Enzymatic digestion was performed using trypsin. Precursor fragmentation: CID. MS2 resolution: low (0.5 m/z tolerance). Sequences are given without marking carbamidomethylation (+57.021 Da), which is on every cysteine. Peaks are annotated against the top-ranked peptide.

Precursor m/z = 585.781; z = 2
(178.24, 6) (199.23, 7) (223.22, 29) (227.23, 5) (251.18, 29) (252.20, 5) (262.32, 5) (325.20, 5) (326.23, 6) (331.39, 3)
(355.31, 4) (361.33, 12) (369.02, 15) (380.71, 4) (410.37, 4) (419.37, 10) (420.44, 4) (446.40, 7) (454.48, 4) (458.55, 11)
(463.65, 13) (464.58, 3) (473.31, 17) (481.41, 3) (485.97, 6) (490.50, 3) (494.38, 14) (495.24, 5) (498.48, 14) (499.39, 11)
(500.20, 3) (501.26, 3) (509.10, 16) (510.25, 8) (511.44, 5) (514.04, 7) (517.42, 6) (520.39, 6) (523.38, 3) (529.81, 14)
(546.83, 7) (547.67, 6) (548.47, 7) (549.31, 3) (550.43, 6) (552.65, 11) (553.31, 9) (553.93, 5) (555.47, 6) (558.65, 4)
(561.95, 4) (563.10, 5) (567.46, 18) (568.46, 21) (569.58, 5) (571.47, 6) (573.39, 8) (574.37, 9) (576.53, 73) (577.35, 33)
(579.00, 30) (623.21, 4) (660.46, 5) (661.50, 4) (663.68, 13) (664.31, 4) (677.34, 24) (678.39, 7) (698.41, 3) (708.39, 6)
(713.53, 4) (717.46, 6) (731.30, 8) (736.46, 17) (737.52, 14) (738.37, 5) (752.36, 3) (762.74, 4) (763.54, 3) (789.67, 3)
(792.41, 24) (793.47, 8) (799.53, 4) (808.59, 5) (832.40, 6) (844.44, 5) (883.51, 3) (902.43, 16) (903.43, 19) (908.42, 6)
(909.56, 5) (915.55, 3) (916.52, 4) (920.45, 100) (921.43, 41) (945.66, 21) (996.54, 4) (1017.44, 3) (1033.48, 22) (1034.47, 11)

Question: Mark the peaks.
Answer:
ion	m/z
y3	419.37
y5	677.34
y6	792.41
y7	920.45
y8	1033.48
b2	251.18
b4	494.38
b5	623.21
b6	752.36
b7	883.51
b8	996.54
y7-H2O	902.43
y7-NH3	903.43
b3-H2O	361.33
a2	223.22
precursor-H2O 2+	576.53
b4 isotope	495.24
y5 isotope	678.39
y6 isotope	793.47
y7 isotope	921.43
y8 isotope	1034.47

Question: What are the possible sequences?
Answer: HIQDEEMIR
Conf.: high, 99%
Runners-up: nothing close

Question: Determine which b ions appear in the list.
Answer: b2, b4, b5, b6, b7 and b8.

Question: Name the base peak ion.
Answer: m/z 920.45 corresponds to y7, i.e. the last 7 residues (QDEEMIR), charge 1+.

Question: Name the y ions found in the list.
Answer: y3, y5, y6, y7 and y8.

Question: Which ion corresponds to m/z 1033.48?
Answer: The identity of the m/z 1033.48 peak is y8: the last 8 residues (IQDEEMIR), charge 1+.